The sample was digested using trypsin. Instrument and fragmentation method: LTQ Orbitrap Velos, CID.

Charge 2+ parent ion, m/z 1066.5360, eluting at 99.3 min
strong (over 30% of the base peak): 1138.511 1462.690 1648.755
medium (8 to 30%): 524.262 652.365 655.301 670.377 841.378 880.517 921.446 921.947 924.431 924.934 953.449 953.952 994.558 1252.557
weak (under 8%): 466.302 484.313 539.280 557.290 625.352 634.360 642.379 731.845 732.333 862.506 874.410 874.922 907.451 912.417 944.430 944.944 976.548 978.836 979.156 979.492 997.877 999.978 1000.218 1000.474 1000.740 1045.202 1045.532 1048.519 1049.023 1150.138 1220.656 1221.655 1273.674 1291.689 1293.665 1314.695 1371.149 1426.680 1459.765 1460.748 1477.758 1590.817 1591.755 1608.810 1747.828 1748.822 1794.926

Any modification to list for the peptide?
No reportable modification.

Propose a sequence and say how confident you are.
IIGTVGEPINPEAWMWYR
Match confidence: 99%

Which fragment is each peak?
y(11): 1462.690
y(8): 1138.511
y(13): 1648.755
b(7)-H2O: 652.365
y(4): 655.301
y(9): 1252.557
y(16)^2 M+1: 953.952
y(5): 841.378
b(10): 994.558
b(7): 670.377
y(16)^2: 953.449
y(3): 524.262
y(15)^2: 924.934
b(9): 880.517
b(10)-H2O: 976.548
b(14): 1477.758
b(9)-H2O: 862.506
b(13): 1291.689
y(6): 912.417
b(5)-H2O: 466.302
b(14)-NH3: 1460.748
b(5): 484.313
b(15): 1608.810
y(14) M+1: 1748.822
b(14)-H2O: 1459.765
y(14)^2: 874.410
a(7): 642.379
y(16)-NH3^2: 944.944
b(12): 1220.656
b(13)-H2O: 1273.674
y(14): 1747.828
y(11)^2: 731.845